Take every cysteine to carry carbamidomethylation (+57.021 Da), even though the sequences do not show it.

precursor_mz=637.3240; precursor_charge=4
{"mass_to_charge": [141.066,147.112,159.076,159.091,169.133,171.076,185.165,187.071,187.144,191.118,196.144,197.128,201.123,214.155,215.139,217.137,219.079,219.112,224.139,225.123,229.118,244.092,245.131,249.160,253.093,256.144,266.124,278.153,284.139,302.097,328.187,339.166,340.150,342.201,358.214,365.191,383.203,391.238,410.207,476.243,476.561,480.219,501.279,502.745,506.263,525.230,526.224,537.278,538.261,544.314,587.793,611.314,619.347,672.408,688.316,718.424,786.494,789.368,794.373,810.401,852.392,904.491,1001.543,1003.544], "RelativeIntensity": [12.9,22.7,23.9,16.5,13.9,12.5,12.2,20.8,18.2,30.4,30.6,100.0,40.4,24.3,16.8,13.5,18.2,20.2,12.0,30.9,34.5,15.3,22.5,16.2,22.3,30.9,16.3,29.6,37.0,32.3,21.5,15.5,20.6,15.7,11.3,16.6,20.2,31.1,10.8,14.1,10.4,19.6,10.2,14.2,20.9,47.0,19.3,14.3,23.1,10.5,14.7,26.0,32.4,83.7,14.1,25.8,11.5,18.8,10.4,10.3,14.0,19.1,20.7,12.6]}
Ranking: {"QLDADITAHGAVHDTPWVLDLMK": "90%"}
Monoisotopic mass: 2545.2635 Da
Share of listed intensity explained: 41%
Protein: Importin subunit beta-5 (MMYC01_201569, A0A175WBV6)
Organism: Madurella mycetomatis
Residues whose order the peaks leave open: Q1-T15
Peaks accounted for: 525.230 -> b5-H2O; 619.347 -> y5; 302.097 -> internal DAD; 391.238 -> y3; 225.123 -> b2-NH3; 278.153 -> y2; 611.314 -> internal PWVLD; 718.424 -> y6; 214.155 -> a2; 538.261 -> b11-H2O++; 147.112 -> y1; 328.187 -> internal VLD; 506.263 -> y4; 1001.543 -> y8; 340.150 -> b3-NH3; 904.491 -> y7; 365.191 -> internal HGAV; 159.091 -> imm(W); 266.124 -> internal AHG; 342.201 -> internal LDL; 339.166 -> b3-H2O; 587.793 -> b12-H2O++; 502.745 -> b10-H2O++; 224.139 -> b2-H2O; 410.207 -> b4-H2O; 810.401 -> b8-H2O; 501.279 -> y8++

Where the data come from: Organism(s): Madurella mycetomatis. Experimental condition: strain: MM55; material: mycelia; treatment: iron limitation; time: 7 days; medium: iron-deplete yeast nitrogen base with glucose and glutamine, pH 6.5; extract: SDS lysate, FASP tryptic digest. Protease used: trypsin. Note that the data were acquired on Q Exactive with HCD fragmentation.